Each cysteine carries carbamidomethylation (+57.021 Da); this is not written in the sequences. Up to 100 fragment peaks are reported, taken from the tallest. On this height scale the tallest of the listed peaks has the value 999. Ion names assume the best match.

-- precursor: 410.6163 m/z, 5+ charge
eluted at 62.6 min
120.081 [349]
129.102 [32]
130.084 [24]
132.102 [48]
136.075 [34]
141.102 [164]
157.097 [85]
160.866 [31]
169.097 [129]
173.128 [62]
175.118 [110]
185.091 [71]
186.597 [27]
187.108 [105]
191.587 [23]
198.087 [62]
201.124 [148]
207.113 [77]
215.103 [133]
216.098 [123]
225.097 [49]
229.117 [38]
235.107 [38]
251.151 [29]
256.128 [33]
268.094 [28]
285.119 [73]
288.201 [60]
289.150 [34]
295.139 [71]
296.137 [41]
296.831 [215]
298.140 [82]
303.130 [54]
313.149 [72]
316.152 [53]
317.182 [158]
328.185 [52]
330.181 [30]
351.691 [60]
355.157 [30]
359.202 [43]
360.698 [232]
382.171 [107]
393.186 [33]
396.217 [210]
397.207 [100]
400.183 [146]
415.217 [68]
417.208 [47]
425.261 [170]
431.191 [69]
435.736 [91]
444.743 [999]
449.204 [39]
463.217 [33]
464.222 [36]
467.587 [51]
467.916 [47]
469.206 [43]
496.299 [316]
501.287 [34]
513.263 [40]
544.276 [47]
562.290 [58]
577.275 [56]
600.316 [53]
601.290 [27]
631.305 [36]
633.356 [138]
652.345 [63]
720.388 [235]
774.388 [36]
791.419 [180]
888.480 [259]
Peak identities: y1 at 175.118, y2 at 288.201, y3 at 425.261, y4 at 496.299, y5 at 633.356, y5²⁺ at 317.182, y6 at 720.388, y6²⁺ at 360.698, y7 at 791.419, y7²⁺ at 396.217, y8 at 888.480, y8²⁺ at 444.743, y8³⁺ at 296.831, y9²⁺ at 501.287, y12²⁺ at 652.345, y13³⁺ at 467.587, b2 at 215.103, b3 at 328.185, b4 at 415.217, b5 at 562.290, y6-H2O²⁺ at 351.691, y8-H2O²⁺ at 435.736, y11-NH3²⁺ at 600.316, b4-H2O at 397.207, b5-H2O at 544.276, b6-H2O at 631.305, a2 at 187.108, PA-CO internal at 141.102, SP-CO internal at 157.097, PA internal at 169.097, LS-CO internal at 173.128, SP internal at 185.091, SQ-H2O internal at 198.087, LS internal at 201.124, SF-CO internal at 207.113, SQ internal at 216.098, SH internal at 225.097, DL internal at 229.117, SF internal at 235.107, HL internal at 251.151, PAS internal at 256.128, SQS-H2O internal at 285.119, PSQ-H2O internal at 295.139, ASH internal at 296.137, DLS-H2O internal at 298.140, SQS internal at 303.130, PSQ internal at 313.149, DLS internal at 316.152, PASH internal at 393.186, SPSQ internal at 400.183, DLSF internal at 463.217, PASHA internal at 464.222, PSQSL internal at 513.263, imm(F) at 120.081
Putative peptide: VDLSFSPSQSLPASHAHLR - high
Chemical formula: C90H141N27O28; Monoisotopic mass: 2048.0439 Da; Precursor error: +0.6 ppm; Share of listed intensity explained: 88%; Cleavages seen: 15 of 18; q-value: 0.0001; Protein: Alpha-2-macroglobulin (A2M, P01023); Residues: 568-586; Measured neutral mass: 2048.045 Da

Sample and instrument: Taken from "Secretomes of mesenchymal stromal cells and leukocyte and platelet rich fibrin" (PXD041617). In terms of species, the sample is from Homo sapiens. Conditioned media (48 h supplement-free culture or L-PRF), 3 kDa ultrafiltration, BCA assay, 10 µg protein trypsin digested; 0.5 µg peptides on Ultimate 3000 nano-LC with Orbitrap Exploris 480, label-free quantitation. The sample: material: L-PRF conditioned medium; extract: conditioned medium, 3 kDa ultrafiltration. The protein sample was treated with trypsin for digestion. Fragmentation was done with HCD.